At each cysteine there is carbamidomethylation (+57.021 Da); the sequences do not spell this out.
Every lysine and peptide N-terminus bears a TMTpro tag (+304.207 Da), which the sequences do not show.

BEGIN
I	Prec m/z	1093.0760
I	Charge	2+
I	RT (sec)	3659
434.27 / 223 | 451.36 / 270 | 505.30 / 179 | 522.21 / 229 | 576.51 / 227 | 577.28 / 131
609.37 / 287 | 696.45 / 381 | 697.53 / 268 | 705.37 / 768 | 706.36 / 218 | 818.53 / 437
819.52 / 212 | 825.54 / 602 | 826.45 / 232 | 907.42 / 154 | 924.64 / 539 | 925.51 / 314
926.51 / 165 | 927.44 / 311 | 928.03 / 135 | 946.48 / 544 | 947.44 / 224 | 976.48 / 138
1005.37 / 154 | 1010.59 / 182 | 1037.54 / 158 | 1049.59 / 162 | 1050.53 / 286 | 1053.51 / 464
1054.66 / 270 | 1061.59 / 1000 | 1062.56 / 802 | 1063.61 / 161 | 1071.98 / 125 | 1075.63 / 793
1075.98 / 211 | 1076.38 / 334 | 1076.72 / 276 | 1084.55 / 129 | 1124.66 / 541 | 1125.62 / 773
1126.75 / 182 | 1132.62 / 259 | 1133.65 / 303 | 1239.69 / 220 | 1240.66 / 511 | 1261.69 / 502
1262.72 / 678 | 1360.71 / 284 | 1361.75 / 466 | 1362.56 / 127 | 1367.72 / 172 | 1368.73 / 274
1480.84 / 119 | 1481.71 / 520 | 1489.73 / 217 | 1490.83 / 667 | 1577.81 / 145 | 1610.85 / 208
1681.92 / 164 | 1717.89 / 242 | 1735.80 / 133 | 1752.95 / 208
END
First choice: EAAELQDAEVESSAK [firm, 99%]
Elemental formula: C80[13C]14H155N19[15N]4O35 | Calculated mass: 2184.1407 Da | Mass error: -1.5 ppm | Explained intensity: 52% | Bond coverage: 13 of 14 | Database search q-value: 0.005 | Species: Homo sapiens
Peaks accounted for: [(434.27, "b1"), (451.36, "y1"), (505.30, "b2"), (576.51, "b3"), (609.37, "y3"), (696.45, "y4"), (705.37, "b4"), (706.36, "b4 13C"), (818.53, "b5"), (819.52, "b5 13C"), (825.54, "y5"), (826.45, "y5 13C"), (924.64, "y6"), (925.51, "y6 13C"), (946.48, "b6"), (947.44, "b6 13C"), (1053.51, "y7"), (1054.66, "y7 13C"), (1061.59, "b7"), (1062.56, "b7 13C"), (1124.66, "y8"), (1132.62, "b8"), (1239.69, "y9"), (1261.69, "b9"), (1360.71, "b10"), (1367.72, "y10"), (1480.84, "y11"), (1489.73, "b11"), (1717.89, "b14-NH3")]

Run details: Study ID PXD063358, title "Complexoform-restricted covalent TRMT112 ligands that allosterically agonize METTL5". Sample organism: Homo sapiens. Ramos cells treated with competitors (50 µM, 3 h) then alkyne probes (10 µM, 1 h); lysate click-conjugated to biotin-azide, streptavidin-enriched, on-bead trypsin digest, TMT labelled, fractionated; C18 nanoLC, Orbitrap MS3-based TMT quantification. The sample: strain: Ramos; material: cells; extract: streptavidin enrichment of probe-labelled proteins (protein-directed ABPP); method: TMT multiplex, MS3, Orbitrap; multiplexed conditions: DMSO or competitors FWG-1A, FWG-1B, FWG-2A, FWG-2B (50 µM, 3 h) followed by alkyne probes FWG-3A, FWG-3B, FWG-4A, FWG-4B (10 µM, 1 h); fraction: 03. The proteins had been digested by trypsin. Fragmentation: CID. Fragment masses are of low resolution, good to about 0.5 m/z.